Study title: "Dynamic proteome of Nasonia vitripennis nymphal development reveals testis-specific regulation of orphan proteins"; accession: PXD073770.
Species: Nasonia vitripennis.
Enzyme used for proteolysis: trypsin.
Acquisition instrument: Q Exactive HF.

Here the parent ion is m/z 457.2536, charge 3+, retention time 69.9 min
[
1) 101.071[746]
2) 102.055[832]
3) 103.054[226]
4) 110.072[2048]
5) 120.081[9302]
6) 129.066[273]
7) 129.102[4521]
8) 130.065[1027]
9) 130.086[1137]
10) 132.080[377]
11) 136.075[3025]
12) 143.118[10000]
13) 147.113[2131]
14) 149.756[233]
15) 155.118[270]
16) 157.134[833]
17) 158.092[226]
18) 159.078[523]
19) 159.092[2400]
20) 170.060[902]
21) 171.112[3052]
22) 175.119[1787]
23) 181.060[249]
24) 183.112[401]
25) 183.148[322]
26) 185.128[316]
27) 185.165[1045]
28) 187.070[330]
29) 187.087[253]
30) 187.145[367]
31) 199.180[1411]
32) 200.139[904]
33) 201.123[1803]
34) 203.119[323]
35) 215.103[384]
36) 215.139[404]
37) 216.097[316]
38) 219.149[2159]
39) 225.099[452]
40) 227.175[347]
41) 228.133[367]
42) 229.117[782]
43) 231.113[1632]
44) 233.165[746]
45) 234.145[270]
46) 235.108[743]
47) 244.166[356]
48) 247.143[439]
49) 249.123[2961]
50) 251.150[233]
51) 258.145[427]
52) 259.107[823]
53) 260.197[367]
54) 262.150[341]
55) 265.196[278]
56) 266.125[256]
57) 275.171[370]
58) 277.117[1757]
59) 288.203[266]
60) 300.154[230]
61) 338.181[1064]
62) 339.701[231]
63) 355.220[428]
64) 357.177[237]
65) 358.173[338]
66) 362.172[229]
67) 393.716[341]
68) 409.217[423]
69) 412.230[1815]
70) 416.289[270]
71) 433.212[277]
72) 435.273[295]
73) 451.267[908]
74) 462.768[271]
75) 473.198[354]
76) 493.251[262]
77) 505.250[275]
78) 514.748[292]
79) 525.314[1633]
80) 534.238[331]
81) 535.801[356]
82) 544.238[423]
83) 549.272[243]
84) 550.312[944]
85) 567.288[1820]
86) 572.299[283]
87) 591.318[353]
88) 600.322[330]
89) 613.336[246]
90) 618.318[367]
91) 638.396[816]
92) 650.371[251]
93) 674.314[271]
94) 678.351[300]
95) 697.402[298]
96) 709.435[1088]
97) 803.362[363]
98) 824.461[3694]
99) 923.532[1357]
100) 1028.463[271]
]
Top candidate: AVEFVDALLHQK - 0.99
Mods: none | Monoisotopic mass: 1368.7402 Da | Share of listed intensity explained: 65% | Backbone bonds with an ion: 10 of 11 | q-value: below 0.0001 | Source protein: G domain-containing protein (107980959, A0A7M7J2Y3) | Residues: 241-252 | Organism: Nasonia vitripennis | Measured neutral mass: 1368.739 Da | Residues the ladder does not order: A1-V2
Ions assigned:
101.071,imm(Q)
102.055,imm(E)
110.072,imm(H)
120.081,imm(F)
129.102,y(1)-H2O
130.086,y(1)-NH3
143.118,a(2)
147.113,y(1)
157.134,int AL-CO
159.078,int DA-CO
171.112,b(2)
185.128,int AL
187.070,int DA
199.180,int LL-CO
201.123,int VE-CO
215.103,int VD
219.149,int FV-CO
227.175,int LL
229.117,int VE
247.143,int FV
249.123,int EF-CO
251.150,int LH
258.145,y(2)-NH3
259.107,int EF-H2O
266.125,int HQ
275.171,y(2)
277.117,int EF
300.154,b(3)
355.220,y(6)^2
362.172,int FVD
412.230,y(3)
435.273,int ALLH
525.314,y(4)
535.801,y(9)^2
591.318,y(10)-H2O^2
600.322,y(10)^2
638.396,y(5)
709.435,y(6)
824.461,y(7)
923.532,y(8)